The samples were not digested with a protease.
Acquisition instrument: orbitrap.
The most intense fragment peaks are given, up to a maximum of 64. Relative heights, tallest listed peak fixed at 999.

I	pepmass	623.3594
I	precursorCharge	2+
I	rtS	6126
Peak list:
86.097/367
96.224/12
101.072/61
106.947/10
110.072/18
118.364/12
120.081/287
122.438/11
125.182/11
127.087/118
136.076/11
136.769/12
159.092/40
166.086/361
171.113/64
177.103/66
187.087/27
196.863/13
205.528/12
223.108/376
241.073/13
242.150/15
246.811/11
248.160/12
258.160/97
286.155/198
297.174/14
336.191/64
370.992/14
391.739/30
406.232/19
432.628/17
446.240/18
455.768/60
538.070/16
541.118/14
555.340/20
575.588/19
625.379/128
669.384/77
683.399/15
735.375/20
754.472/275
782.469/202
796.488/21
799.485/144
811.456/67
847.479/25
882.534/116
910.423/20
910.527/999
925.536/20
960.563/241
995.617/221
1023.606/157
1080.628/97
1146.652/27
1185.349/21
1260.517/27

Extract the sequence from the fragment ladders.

Neutral precursor mass: 1244.704 Da, from m/z 623.3594 at charge 2+.

y series, read from the C-terminus, beginning at water plus a proton (19.018):
y1 166.086: +147.068 = F
y2 223.108: +57.022 = G
y3 336.191: +113.083 = L/I
y(n) 847.479: +511.288 = a gap, left open
y(n) 960.563: +113.084 = L/I
y(n) 1146.652: +186.089 = W
The last y ion falls 99.06 short of MH+, which corresponds to V

b series, reading in from the N-terminus, initial value a proton (1.007):
b2 286.155: +285.148 = possibly E + R, or V + W (order not shown)
b4 555.340: +269.185 = possibly L/I + R (order not shown)
b5 669.384: +114.044 = N
b6 782.469: +113.085 = L/I
b7 910.527: +128.058 = Q
b8 1023.606: +113.079 = L/I
b9 1080.628: +57.022 = G
Delta mass, final b ion to full peptide (MH+ minus water): 147.07 = F

Across the two ladders, b 555.340 to the complement of y 847.479: 156.10 = R

The peptide VWIRNIQLGF is the match, with a theoretical mass of 1244.703 Da. Telling L from I takes more than these masses.

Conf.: 0.99
Fragment assignments:
* 86.097 = immonium L/I
* 101.072 = immonium Q
* 120.081 = immonium F
* 159.092 = immonium W
* 166.086 = y1
* 171.113 = internal LG
* 223.108 = y2
* 242.150 = internal IQ
* 258.160 = a2
* 286.155 = b2
* 336.191 = y3
* 391.739 = b6++
* 446.240 = y4-H2O
* 455.768 = b7++
* 555.340 = b4
* 669.384 = b5
* 754.472 = a6
* 782.469 = b6
* 847.479 = y7
* 882.534 = a7
* 910.527 = b7
* 960.563 = y8
* 995.617 = a8
* 1023.606 = b8
* 1080.628 = b9
* 1146.652 = y9